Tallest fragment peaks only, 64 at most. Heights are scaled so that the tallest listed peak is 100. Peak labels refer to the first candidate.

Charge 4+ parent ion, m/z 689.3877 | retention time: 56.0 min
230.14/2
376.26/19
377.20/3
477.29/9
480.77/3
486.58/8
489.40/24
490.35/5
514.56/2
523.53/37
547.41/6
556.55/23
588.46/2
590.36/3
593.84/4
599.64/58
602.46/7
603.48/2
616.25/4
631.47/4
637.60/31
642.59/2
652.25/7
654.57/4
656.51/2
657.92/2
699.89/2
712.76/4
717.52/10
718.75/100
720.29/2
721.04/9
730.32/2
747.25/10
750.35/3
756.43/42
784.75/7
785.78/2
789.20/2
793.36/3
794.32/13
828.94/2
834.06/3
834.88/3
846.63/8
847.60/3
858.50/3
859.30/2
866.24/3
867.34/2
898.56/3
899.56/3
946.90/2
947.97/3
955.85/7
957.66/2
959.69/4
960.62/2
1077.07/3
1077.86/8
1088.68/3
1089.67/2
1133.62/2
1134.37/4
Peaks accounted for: 376.26 y(1) +K[TMT6plex]; 489.40 y(2) +L; 602.46 y(3) +L; 717.52 y(4) +D; 846.63 y(5) +E; 959.69 y(6) +L; 1088.68 y(7) +E; 523.53 b(11)+++; 834.06 b(12)++ +V; 556.55 b(12)+++; 1077.07 b(16)++; 718.75 b(16)+++; 1133.62 b(17)++ +L; 756.43 b(17)+++; 377.20 y(1) 13C; 490.35 y(2) 13C; 603.48 y(3) 13C; 847.60 y(5) 13C; 960.62 y(6) 13C; 1089.67 y(7) 13C
Proposed peptides:
1. [TMT6plex]-LRQNVTMTEHQVELEDLLK[TMT6plex] | 0.99
Modified residues: a TMT 6/10/11-plex tag on the N-terminus and a TMT 6/10/11-plex tag on K19
Calculated monoisotopic mass: 2753.5151 Da
Error: +2.4 ppm
Bond coverage: 8 of 18
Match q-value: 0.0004
Order not fixed by the main ion series: L1-Q11

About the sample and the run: Organism of origin: Pelagomonas calceolata. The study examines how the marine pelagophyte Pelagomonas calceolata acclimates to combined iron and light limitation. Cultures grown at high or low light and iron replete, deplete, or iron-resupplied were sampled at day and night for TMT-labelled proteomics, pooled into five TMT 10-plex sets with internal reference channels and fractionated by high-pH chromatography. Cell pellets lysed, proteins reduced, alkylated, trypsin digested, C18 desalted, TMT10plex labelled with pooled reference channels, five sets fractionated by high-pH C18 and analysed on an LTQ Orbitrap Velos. The sample: strain: CCMP1756; material: cells; medium: Aquil synthetic seawater; mixed conditions: iron replete, deplete and resupply at high and low light, day and night, plus pooled reference; fraction: 9. Protease used: trypsin. Mass spectrometer LTQ Orbitrap Velos, fragmentation CID. Fragment m/z values are accurate only to about 0.5.